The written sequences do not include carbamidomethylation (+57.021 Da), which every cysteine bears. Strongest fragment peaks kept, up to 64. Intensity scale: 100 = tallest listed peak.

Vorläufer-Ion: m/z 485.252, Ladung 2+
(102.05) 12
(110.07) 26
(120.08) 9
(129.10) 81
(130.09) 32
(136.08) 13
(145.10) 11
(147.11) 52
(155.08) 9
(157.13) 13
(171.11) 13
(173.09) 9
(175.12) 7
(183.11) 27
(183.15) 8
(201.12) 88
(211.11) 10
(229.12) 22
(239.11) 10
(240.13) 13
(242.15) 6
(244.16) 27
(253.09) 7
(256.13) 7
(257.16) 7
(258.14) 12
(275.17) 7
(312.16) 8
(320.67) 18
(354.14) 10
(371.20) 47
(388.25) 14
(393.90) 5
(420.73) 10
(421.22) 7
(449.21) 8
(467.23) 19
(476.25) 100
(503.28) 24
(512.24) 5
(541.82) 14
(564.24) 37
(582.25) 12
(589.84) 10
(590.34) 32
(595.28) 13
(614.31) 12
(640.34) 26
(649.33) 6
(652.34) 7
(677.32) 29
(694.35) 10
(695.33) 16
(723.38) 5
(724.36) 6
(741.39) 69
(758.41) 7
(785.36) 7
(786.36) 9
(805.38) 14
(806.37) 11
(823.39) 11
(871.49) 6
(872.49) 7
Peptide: EVTHDLQK
Est. probability: 99%
Other possibilities: none in contention
Monoisotopic mass: 968.4927 Da; Intensity explained: 71%; Cleavages seen: 7 of 7; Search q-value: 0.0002; Observed mass: 968.489 Da; Residues whose order the peaks leave open: none
Peak assignments: 102.05 = a1, 110.07 = imm H, 129.10 = y1-H2O, 130.09 = y1-NH3, 147.11 = y1, 201.12 = a2, 211.11 = b2-H2O, 229.12 = b2, 239.11 = int TH, 242.15 = int LQ, 253.09 = int HD, 257.16 = y2-H2O, 258.14 = y2-NH3, 275.17 = y2, 312.16 = b3-H2O, 320.67 = y5²⁺, 354.14 = int THD, 371.20 = y6²⁺, 388.25 = y3, 420.73 = y7²⁺, 449.21 = b4-H2O, 476.25 = p-H2O²⁺, 503.28 = y4, 564.24 = b5-H2O, 582.25 = b5, 640.34 = y5, 677.32 = b6-H2O, 695.33 = b6, 723.38 = y6-H2O, 724.36 = y6-NH3, 741.39 = y6, 805.38 = b7-H2O, 806.37 = b7-NH3, 823.39 = b7

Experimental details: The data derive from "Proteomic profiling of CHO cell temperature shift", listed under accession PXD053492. Species of origin: Cricetulus griseus. Recorded for this sample: strain: CHO-K1 (monoclonal antibody producing); material: cells; medium: SFM-II; treatment: 37 °C (no shift). The digestion used trypsin. Instrument and fragmentation method: Orbitrap Eclipse, HCD.